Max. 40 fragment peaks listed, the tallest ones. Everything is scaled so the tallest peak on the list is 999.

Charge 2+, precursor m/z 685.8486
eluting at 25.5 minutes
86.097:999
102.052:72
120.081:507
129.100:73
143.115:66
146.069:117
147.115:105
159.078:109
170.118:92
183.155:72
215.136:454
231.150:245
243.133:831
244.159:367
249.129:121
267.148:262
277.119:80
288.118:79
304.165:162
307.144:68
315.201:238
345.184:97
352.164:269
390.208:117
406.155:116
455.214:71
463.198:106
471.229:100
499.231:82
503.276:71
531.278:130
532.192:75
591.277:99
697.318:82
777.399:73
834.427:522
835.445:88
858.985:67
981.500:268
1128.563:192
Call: IEFFGFVSEAPK (prob. 0.99)
Calculated monoisotopic mass: 1369.6918 Da
Mass error: -6.7 ppm
Matched intensity: 73%
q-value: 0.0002
Protein match: Uncharacterized protein LOC102654206 (102654206, A0A7M7GRQ1)
Position in protein: 148-159
Protein's organism: Apis mellifera
Order not fixed by the main ion series: I1-E2, F6-V7, S8-E9
Interpreted peaks: imm L/I at 86.097, imm E at 102.052, imm F at 120.081, y(1)-18 at 129.100, y(1) at 147.115, a(2) at 215.136, b(2) at 243.133, y(2) at 244.159, EF internal at 277.119, SEA internal at 288.118, GFV internal at 304.165, y(3) at 315.201, FFG internal at 352.164, b(3) at 390.208, FFGF internal at 499.231, y(5) at 531.278, y(7) at 777.399, y(8) at 834.427, y(9) at 981.500, y(10) at 1128.563

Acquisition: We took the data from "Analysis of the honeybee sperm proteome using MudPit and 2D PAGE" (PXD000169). Species: Apis mellifera. The study catalogues the proteins of honeybee sperm. Sperm was separated from seminal fluid of pooled ejaculates from sexually mature males and analysed by 2D PAGE with LC-MS of spots and by gel-free MudPIT. Recorded for this sample: material: sperm; time: adult male, 2-3 weeks after emergence; method: MudPIT, strong cation exchange then C18, Agilent QTOF. Cleaved with trypsin.